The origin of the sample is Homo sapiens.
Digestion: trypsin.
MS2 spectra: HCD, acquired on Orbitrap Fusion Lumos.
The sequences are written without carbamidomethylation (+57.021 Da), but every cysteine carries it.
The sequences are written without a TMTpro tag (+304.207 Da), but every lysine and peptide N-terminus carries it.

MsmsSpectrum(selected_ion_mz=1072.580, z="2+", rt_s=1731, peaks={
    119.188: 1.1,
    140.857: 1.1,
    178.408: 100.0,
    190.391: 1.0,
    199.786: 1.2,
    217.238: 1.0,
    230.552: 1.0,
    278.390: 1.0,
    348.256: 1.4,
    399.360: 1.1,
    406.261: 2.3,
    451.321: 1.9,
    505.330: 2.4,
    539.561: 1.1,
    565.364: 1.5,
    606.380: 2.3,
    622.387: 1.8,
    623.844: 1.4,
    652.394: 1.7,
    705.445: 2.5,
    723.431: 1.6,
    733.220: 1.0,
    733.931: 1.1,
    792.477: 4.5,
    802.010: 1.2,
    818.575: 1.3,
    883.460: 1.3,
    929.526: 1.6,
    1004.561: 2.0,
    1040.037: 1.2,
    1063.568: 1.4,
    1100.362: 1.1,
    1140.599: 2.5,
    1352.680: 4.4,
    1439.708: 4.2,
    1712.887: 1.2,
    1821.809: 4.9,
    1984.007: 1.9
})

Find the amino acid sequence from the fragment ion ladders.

At charge 2+, a precursor m/z of 1072.580 gives a neutral mass of 2143.145 Da.

y series, C-terminal residue first, counted from water plus a proton (19.018):
y1 451.321: +432.303 = K(+304.21)
y(n) 565.364: +114.043 = tentatively N, or G + G
y(n) 652.394: +87.030 = S
y(n) 723.431: +71.037 = A
y(n) 883.460: +160.029 = C(+57.02)
y(n) 1140.599: +257.139 = a gap (could be R + T, in either order)
y(n) 1352.680: +212.081 = a gap (could be D + P, in either order)
y(n) 1439.708: +87.028 = S
The last y ion falls 704.44 short of MH+, which corresponds to an unread stretch

From the N-terminus, the b series, with one proton (1.007) as its origin:
b1 406.261: +405.254 = T with the terminal +304.21
b2 505.330: +99.069 = V
b3 606.380: +101.050 = T
b4 705.445: +99.065 = V
b5 792.477: +87.032 = S
b7 1004.561: +212.084 = a gap (could be D + P, in either order)

Sequence with mass gaps: TVTVS<212.084><257.139>CAS<114.043>K.

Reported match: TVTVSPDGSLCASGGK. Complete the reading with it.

212.084 Da is PD, whose residues add up to 212.080.
257.139 Da is GSL, whose residues add up to 257.138.
114.043 Da is GG, whose residues add up to 114.043.
Calculated mass 2143.144 Da; observed 2143.145 Da.

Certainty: confident
Fragment ions:
- 451.32: y1
- 565.36: y3
- 652.39: y4
- 723.43: y5
- 883.46: y6
- 1140.60: y9
- 1352.68: y11
- 1439.71: y12
- 406.26: b1
- 505.33: b2
- 606.38: b3
- 705.45: b4
- 792.48: b5
- 1004.56: b7
- 1063.57: prec-H2O++